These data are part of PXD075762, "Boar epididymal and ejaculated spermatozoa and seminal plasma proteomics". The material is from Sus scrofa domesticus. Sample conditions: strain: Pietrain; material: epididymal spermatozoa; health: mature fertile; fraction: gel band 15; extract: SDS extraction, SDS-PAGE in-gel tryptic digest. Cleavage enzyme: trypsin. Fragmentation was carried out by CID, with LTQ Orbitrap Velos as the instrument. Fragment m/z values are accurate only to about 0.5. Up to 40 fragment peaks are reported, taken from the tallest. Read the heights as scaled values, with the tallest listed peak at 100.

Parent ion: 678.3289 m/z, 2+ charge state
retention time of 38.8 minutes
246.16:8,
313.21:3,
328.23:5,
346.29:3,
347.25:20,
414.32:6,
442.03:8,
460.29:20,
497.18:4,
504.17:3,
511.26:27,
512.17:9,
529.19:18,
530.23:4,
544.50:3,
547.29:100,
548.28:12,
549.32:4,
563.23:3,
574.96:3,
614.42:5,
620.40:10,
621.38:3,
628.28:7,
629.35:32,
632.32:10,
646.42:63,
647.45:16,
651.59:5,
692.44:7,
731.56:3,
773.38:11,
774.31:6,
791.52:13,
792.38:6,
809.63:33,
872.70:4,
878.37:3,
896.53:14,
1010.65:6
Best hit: ESENSYVSLTAR [almost certain]
Modified residues: none | Molecular formula: C56H90N16O23 | Precursor mass error: +5.0 ppm | Bond coverage: 5 of 11 | Neutral mass: 1354.643 Da | Stretches of unproven order: E1-E3, N4-S5, V7-L9, A11-R12
Fragment ions: 246.16 [y2], 328.23 [b3-H2O], 346.29 [b3], 347.25 [y3], 460.29 [y4 or b4], 529.19 [b5-H2O], 547.29 [b5 or y5], 629.35 [y6-NH3], 646.42 [y6], 647.45 [y6 isotope], 692.44 [b6-H2O], 791.52 [y7-H2O or b7-H2O], 809.63 [y7], 878.37 [b8-H2O], 896.53 [y8 or b8], 1010.65 [y9]